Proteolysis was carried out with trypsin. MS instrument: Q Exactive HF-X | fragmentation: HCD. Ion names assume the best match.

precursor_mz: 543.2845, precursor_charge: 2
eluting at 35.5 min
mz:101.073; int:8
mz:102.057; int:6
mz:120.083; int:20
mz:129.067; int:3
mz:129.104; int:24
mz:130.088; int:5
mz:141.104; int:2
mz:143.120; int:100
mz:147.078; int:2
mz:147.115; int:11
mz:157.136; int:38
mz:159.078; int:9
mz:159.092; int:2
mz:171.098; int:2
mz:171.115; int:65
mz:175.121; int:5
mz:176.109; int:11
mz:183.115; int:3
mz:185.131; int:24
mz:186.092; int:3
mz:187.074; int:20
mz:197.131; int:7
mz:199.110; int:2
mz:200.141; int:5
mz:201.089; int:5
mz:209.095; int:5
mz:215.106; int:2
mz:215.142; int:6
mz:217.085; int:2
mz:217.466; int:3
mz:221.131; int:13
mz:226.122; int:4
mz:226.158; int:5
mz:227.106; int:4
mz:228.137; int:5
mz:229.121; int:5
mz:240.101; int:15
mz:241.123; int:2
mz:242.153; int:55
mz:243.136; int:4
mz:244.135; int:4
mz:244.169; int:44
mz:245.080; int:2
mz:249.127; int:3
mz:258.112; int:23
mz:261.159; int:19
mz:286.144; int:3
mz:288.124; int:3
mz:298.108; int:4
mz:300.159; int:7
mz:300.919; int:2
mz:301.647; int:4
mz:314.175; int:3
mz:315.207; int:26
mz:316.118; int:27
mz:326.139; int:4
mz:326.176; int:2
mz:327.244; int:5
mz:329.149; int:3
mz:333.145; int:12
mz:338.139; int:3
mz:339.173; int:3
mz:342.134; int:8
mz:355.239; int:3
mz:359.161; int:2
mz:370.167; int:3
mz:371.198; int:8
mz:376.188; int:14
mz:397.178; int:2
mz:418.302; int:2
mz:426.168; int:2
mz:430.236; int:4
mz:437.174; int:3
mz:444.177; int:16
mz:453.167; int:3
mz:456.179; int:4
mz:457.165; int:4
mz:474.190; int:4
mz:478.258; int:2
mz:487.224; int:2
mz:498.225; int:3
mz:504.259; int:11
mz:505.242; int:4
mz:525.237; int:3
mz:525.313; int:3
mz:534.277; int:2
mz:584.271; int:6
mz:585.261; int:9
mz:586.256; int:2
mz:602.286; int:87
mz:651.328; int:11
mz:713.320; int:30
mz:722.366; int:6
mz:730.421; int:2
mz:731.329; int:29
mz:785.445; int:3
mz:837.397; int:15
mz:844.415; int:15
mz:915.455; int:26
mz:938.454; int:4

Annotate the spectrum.
y1 +K	147.115
y2 +N	261.159
y3 +D	376.188
y5 +PE	602.286
y5^2+	301.647
y6 +E	731.329
y7 +I	844.415
y8 +A	915.455
b2 +GI	171.115
b3 +A	242.153
b4 +I	355.239
y1-H2O	129.104
y1-NH3	130.088
y2-NH3	244.135
y3-NH3	359.161
y4-H2O	487.224
y5-H2O	584.271
y5-NH3	585.261
y6-H2O	713.320
a2	143.120
a4	327.244
parent-H2O^2+	534.277
int(IA-CO)	157.136
int(IA)	185.131
int(EP-CO)	199.110
int(EP-H2O)	209.095
int(IE-CO)	215.142
int(ED-CO)	217.085
int(EP)	227.106
int(IE)	243.136
int(ED)	245.080
int(AIE)	314.175
int(PED)	342.134
int(PEDN)	456.179
Imm-E	102.057

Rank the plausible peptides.
GIAIEPEDNK
Confidence: 0.99
Runners-up: n/a

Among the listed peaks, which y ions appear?
y1, y2, y3, y5, y6, y7 and y8.

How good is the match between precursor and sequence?
The theoretical m/z is 543.2773, which gives an error of +13.2 ppm.

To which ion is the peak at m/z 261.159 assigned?
Ion: y2. m/z: 261.159. Corresponds to the last 2 residues (NK), charge 1+.

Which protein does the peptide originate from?
protein-N(pi)-phosphohistidine--sucrose phosphotransferase (KIJ07_04245, A0ABS7V3G7, Leuconostoc gelidum), residues 517 to 526; number of other genes with the same peptide: 3.